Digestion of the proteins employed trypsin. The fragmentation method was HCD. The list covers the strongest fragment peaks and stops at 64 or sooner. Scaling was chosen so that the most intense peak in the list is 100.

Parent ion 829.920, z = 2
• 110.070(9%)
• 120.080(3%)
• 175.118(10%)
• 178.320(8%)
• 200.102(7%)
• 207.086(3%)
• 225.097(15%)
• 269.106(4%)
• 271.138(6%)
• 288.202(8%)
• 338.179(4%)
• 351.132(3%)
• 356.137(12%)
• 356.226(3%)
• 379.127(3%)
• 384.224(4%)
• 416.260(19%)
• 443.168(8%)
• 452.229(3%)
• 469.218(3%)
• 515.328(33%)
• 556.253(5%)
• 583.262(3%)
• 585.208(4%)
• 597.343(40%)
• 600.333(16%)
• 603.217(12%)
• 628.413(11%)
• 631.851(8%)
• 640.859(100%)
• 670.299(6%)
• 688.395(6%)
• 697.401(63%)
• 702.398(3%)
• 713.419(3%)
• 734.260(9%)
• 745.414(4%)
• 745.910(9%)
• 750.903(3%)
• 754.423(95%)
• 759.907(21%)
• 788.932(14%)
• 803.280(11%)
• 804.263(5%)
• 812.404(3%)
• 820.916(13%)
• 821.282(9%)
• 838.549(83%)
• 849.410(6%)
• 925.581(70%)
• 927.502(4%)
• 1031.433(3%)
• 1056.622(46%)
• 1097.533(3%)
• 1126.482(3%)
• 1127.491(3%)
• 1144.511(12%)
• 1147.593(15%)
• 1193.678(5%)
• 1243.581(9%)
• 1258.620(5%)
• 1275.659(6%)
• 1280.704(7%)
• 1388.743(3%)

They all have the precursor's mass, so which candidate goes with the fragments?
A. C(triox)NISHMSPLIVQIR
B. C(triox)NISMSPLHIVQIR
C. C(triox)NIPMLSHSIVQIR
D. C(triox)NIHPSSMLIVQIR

Option A. Matches among the b and y ions: 21 for A, 15 for B, 13 for C and 13 for D.

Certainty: 0.90
Annotation: 640.859 (y11^2), 754.423 (y13^2), 838.549 (y7), 925.581 (y8), 697.401 (y12^2), 1056.622 (y9), 597.343 (y10^2), 515.328 (y4), 416.260 (y3), 225.097 (internal-SH), 820.916 (precursor-H2O^2), 603.217 (b5), 1144.511 (b10), 356.137 (internal-SHM), 628.413 (y5), 803.280 (b7-H2O), 175.118 (y1), 734.260 (b6), 821.282 (b7), 110.070 (immonium H), 745.910 (y13-NH3^2), 1243.581 (b11), 443.168 (internal-SHMS), 631.851 (y11-H2O^2), 288.202 (y2), 1280.704 (y11), 688.395 (y12-H2O^2), 1193.678 (y10), 804.263 (b7-NH3), 745.414 (y13-H2O^2), 585.208 (b5-H2O), 269.106 (internal-HM), 338.179 (internal-ISH), 1031.433 (b9), 1127.491 (b10-NH3), 207.086 (internal-SH-H2O), 469.218 (internal-ISHM), 351.132 (a3), 379.127 (b3)